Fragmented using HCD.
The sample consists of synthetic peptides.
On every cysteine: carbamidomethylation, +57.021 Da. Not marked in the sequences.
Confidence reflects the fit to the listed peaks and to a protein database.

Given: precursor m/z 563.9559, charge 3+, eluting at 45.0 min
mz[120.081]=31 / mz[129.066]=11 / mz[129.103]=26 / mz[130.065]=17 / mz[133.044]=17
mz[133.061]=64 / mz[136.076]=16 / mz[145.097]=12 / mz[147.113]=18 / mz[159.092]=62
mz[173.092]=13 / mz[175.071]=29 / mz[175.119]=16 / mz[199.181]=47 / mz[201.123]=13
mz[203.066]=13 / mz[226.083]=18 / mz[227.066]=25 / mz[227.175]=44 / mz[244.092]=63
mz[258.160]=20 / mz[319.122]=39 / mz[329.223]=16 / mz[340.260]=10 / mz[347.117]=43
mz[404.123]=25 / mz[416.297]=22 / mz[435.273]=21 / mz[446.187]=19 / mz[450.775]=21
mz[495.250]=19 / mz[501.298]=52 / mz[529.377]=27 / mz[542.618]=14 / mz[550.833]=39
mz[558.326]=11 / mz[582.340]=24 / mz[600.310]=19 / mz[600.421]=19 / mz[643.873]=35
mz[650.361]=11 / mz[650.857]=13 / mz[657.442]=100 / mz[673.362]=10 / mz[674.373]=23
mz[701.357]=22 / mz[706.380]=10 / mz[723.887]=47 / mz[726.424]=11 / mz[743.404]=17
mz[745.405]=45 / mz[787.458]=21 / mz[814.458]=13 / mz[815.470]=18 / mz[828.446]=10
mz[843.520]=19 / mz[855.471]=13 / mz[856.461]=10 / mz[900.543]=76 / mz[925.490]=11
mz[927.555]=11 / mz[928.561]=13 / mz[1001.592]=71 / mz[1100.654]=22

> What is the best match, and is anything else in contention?
DQCWVTGWGAIIRK
P(correct): 99%

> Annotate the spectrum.
internal GA = 129.066 | y1-H2O = 129.103 | immonium C(cam) = 133.044 | y1 = 147.113 | immonium W = 159.092 | internal II-CO = 199.181 | internal VT = 201.123 | b2-H2O = 226.083 | b2-NH3 = 227.066 | internal II = 227.175 | b2 = 244.092 | internal CW-CO = 319.122 | y6 2+ = 329.223 | internal CW = 347.117 | b3 = 404.123 | y3 = 416.297 | internal CWV = 446.187 | y8 2+ = 450.775 | y9 2+ = 501.298 | y4 = 529.377 | y10 2+ = 550.833 | y5 = 600.421 | y11 2+ = 643.873 | y6 = 657.442 | y12 2+ = 723.887 | y7 = 843.520 | y8 = 900.543 | y9 = 1001.592 | y10 = 1100.654

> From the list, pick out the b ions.
b2 and b3.

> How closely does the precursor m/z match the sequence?
With a calculated m/z of 563.9558, the error comes to +0.1 ppm.

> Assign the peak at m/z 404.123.
mz=404.123; ion=b3; description=the first 3 residues (DQC), charge 1+